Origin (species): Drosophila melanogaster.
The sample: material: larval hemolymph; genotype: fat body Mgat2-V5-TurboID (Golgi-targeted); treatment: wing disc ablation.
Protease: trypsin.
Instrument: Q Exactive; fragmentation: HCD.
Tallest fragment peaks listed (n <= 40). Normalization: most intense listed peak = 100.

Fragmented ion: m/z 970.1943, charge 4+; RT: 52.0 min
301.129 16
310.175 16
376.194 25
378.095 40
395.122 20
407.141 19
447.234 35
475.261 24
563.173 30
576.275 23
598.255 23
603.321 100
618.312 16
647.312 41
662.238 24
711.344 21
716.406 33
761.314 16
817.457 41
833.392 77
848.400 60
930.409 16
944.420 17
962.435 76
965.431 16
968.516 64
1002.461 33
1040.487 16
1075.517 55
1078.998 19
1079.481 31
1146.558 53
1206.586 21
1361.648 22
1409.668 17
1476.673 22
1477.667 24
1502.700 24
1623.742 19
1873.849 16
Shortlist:
1) DDM[Oxidation]QGVVLPAHYEIHPWSYFDSQALEWAEHYK (near certain)
PTMs: oxidation on M3
Elemental formula: C179H245N43O53S
Theoretical neutral mass: 3876.7519 Da
Share of listed intensity explained: 54%
Bond coverage: 18 of 31
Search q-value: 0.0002
From protein: Larval serum protein 2 (Lsp2, Q24388)
Organism: Drosophila melanogaster
Neutral mass: 3876.748 Da
Residues the ladder does not order: D1-M3, Q4-G5, P9-H15, P16-W17, S18-Y19, S22-Q23, Y31-K32
Peak labels:
int HY: 301.129
y2: 310.175
b3: 378.095
y3: 447.234
b5: 563.173
y4: 576.275
y5: 647.312
b6: 662.238
int PAHYEI: 711.344
b7: 761.314
y6: 833.392
y7-H2O: 944.420
y7: 962.435
y8: 1075.517
y17++: 1078.998
y9: 1146.558
y11: 1361.648
y12: 1476.673
y12 13C: 1477.667
y24++: 1502.700
y13: 1623.742
y15: 1873.849